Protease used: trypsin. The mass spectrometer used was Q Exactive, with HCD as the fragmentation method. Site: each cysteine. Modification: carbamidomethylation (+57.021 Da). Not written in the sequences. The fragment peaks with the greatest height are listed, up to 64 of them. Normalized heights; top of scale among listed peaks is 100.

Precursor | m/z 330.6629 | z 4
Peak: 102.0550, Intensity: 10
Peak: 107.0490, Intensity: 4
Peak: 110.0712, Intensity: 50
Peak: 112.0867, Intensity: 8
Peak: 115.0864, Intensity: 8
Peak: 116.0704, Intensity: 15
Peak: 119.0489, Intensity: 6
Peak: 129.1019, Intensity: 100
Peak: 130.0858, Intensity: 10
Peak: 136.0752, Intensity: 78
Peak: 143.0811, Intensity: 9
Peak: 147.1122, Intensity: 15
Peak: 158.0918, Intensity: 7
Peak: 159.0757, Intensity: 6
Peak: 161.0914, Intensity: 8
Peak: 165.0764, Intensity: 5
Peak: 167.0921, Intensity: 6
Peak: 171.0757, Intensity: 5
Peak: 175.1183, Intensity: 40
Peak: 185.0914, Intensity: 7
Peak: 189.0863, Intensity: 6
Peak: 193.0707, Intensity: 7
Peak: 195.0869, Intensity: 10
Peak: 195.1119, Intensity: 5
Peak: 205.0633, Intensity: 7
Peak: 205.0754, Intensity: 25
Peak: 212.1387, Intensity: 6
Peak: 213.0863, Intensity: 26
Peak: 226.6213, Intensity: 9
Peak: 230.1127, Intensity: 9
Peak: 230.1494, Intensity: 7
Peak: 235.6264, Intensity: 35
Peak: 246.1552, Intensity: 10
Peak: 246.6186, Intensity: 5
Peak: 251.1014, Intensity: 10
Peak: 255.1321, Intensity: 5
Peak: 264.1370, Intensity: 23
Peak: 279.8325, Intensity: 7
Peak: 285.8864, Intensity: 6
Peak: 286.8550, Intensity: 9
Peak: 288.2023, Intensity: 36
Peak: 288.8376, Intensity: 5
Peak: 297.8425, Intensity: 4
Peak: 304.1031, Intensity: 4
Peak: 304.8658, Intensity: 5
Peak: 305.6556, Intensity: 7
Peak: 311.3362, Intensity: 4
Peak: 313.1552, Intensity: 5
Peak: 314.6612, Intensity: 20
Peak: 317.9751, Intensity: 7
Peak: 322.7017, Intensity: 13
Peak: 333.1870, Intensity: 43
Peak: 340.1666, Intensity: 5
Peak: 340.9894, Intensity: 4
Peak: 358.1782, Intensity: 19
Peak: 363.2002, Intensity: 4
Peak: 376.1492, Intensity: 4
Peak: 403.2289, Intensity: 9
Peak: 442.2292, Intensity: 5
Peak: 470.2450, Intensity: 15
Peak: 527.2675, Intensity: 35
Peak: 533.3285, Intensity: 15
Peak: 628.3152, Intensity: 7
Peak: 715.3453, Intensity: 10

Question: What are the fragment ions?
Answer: [(110.0712, "imm. H"), (112.0867, "imm. R-NH3"), (136.0752, "imm. Y"), (158.0918, "y1-NH3"), (159.0757, "internal-TG"), (161.0914, "internal-ST-CO"), (167.0921, "internal-GH-CO"), (171.0757, "internal-ST-H2O"), (175.1183, "y1"), (185.0914, "internal-PD-CO"), (189.0863, "internal-ST"), (195.0869, "internal-GH"), (212.1387, "b2-H2O"), (213.0863, "internal-PD"), (226.6213, "y4-H2O^2"), (230.1494, "b2"), (235.6264, "y4^2"), (246.1552, "y2"), (251.1014, "internal-YS"), (255.1321, "y5-H2O^2"), (264.1370, "y5^2"), (305.6556, "y6-H2O^2"), (314.6612, "y6^2"), (333.1870, "y3"), (358.1782, "y7^2"), (376.1492, "internal-PDY"), (442.2292, "b4"), (470.2450, "y4"), (527.2675, "y5"), (628.3152, "y6"), (715.3453, "y7")]

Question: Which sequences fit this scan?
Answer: TKPDYSTGHSAR - 0.98

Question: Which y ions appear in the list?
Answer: y1, y2, y3, y4, y5, y6 and y7.

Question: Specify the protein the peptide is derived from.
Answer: Ryanodine receptor 2 (Ryr2, E9Q401), residues 1393 to 1404.

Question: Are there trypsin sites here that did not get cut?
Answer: No missed sites.